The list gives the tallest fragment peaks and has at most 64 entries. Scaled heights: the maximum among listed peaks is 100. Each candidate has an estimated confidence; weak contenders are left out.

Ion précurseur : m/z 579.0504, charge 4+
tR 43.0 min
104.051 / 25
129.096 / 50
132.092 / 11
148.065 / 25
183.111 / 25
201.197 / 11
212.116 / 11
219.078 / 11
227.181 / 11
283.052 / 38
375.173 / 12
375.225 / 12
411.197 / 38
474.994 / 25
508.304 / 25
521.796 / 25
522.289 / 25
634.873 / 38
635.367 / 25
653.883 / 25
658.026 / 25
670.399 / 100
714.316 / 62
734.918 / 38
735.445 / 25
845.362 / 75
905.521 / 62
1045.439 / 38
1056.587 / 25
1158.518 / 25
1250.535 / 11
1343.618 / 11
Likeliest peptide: (-17.03)-QVMKEDMEALIHHFLLFTK [99%]
PTMs: cyclisation to pyroglutamate on the N-terminus | Formula: C107H165N25O28S2 | Precursor error: +1.2 ppm | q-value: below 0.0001 | Order taken from the database: Q1-M3, K4-D6, H13-L15, L16-K19
Assigned peaks: 104.051: immonium M, 183.111: a2, 508.304: y4, 521.796: y8^2, 634.873: y10^2, 658.026: y16^3, 670.399: y11^2, 714.316: b6, 734.918: y12^2, 845.362: b7, 905.521: y7, 1045.439: b9, 1158.518: b10

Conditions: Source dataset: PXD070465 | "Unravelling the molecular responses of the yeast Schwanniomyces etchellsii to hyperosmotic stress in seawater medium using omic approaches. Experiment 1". Conditions of this sample: organism: Schwanniomyces etchellsii; strain: CECT 11406; material: yeast cells. Proteins were subjected to digestion with trypsin. Instrument | TripleTOF 6600+.